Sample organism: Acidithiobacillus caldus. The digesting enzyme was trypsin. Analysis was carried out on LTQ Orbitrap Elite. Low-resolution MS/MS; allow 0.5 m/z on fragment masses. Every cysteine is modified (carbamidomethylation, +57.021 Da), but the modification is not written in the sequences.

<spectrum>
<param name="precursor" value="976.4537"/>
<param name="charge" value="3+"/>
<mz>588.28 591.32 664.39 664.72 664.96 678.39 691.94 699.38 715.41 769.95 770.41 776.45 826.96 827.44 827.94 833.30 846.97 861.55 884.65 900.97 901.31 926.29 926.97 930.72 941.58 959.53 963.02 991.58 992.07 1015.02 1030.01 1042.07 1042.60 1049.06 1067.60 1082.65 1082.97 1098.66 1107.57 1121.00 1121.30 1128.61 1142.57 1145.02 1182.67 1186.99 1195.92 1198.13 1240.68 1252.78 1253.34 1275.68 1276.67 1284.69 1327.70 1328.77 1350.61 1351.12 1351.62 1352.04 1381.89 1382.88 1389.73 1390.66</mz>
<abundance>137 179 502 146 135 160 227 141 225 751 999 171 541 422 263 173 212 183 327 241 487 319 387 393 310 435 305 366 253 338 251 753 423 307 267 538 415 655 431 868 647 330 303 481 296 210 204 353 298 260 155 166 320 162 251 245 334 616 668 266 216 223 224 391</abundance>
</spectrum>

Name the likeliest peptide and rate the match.
#1 NIMEQVADNIFNPNPYYQQGGDMIR (confident, 99%)

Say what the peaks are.
591.32 → y5
776.45 → y7
1327.70 → y11
769.95 → y13(2+)
826.96 → y14(2+)
1350.61 → y23(2+)
715.41 → b6
901.31 → b8
1128.61 → b10
1275.68 → b11
1389.73 → b12
588.28 → a5
1067.60 → y9 or b18-18(2+)
1328.77 → y11+i

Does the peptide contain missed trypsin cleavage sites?
Count: 0.

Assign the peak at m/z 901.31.
The ion b8 gives the peak at m/z 901.31; it corresponds to the first 8 residues (NIMEQVAD), charge 1+.